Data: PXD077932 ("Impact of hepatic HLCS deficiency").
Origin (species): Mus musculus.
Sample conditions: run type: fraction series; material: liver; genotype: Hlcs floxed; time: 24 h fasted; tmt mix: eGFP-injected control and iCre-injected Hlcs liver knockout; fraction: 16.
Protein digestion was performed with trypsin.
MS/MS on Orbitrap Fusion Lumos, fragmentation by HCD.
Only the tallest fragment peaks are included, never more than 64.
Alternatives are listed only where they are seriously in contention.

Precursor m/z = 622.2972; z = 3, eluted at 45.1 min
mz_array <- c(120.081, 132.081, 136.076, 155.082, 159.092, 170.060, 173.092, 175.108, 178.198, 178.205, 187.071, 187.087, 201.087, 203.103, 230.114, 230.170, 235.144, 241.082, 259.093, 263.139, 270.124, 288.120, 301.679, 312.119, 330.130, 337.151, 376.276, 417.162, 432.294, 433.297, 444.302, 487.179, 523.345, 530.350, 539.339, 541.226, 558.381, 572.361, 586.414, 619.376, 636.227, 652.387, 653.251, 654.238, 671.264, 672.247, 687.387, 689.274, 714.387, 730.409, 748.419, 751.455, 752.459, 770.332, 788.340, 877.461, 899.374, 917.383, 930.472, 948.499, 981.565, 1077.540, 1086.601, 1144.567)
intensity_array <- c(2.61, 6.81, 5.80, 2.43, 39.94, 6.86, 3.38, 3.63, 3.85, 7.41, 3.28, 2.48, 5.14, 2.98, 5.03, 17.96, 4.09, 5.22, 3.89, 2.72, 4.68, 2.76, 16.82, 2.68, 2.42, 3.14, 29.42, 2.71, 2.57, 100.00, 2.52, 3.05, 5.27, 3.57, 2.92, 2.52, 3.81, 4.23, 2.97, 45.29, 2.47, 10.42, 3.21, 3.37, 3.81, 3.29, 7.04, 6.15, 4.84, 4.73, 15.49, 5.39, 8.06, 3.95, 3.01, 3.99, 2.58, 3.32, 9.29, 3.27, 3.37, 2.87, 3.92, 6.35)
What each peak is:
m/z 159.092: Imm-W
m/z 173.092: internal EA-CO
m/z 175.108: a2
m/z 187.071: internal GE
m/z 201.087: internal EA
m/z 203.103: b2
m/z 230.170: cleaved tag
m/z 241.082: internal EE-H2O
m/z 259.093: internal EE
m/z 288.120: internal TGE
m/z 301.679: y3-NH3++
m/z 312.119: internal EAE-H2O
m/z 330.130: internal EAE
m/z 376.276: y1
m/z 417.162: internal TGEE
m/z 433.297: y2
m/z 619.376: y3
m/z 671.264: b7-H2O
m/z 672.247: b7-NH3
m/z 689.274: b7
m/z 730.409: y4-H2O
m/z 748.419: y4
m/z 770.332: b8-H2O
m/z 788.340: b8
m/z 877.461: y5
m/z 899.374: b9-H2O
m/z 917.383: b9
m/z 948.499: y6
m/z 1077.540: y7
Peptide call: TTGEENGVEAEEWGK(tmt), probability 0.99
Mods: a TMT 6/10/11-plex tag on K15; Share of listed intensity explained: 68%; Source protein: Dynamin-1-like protein (Dnm1l, Q8K1M6); Protein positions: 78-92; Neutral mass: 1863.870 Da